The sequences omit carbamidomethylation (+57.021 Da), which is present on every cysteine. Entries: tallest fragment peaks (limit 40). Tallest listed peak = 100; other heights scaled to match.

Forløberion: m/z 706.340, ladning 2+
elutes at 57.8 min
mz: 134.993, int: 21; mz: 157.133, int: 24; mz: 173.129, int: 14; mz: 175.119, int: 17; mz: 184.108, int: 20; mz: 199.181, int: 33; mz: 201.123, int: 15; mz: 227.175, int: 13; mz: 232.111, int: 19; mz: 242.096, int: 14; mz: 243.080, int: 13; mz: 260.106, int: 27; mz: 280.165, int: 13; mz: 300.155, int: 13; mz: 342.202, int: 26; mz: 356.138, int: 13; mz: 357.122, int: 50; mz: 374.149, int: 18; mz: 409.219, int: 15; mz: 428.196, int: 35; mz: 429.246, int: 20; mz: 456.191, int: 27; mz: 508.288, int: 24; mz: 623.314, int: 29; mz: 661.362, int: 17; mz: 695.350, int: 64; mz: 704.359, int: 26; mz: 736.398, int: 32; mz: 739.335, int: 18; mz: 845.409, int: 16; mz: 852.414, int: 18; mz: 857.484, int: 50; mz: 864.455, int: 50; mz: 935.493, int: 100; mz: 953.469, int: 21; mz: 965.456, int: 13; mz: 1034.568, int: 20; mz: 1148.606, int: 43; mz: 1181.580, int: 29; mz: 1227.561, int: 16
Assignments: 965.456 y8; 1227.561 y10 +DF; 300.155 b3 +ALD; 157.133 a2
Peptide: ALDFTEQMLESK - 90%
Molecular formula: C61H98N14O22S
Monoisotopic mass: 1410.6701 Da
Explained intensity: 6%
Backbone bonds with an ion: 3 of 11
Taxon: Synechocystis sp.
Stretches of unproven order: A1-L2, T5-K12

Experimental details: Sample source (organism): Synechocystis sp. PCC 6803 substr. GT-S. Experimental condition: treatment: BS3 chemical cross-linking. The digesting enzyme was trypsin. Run on Q Exactive HF.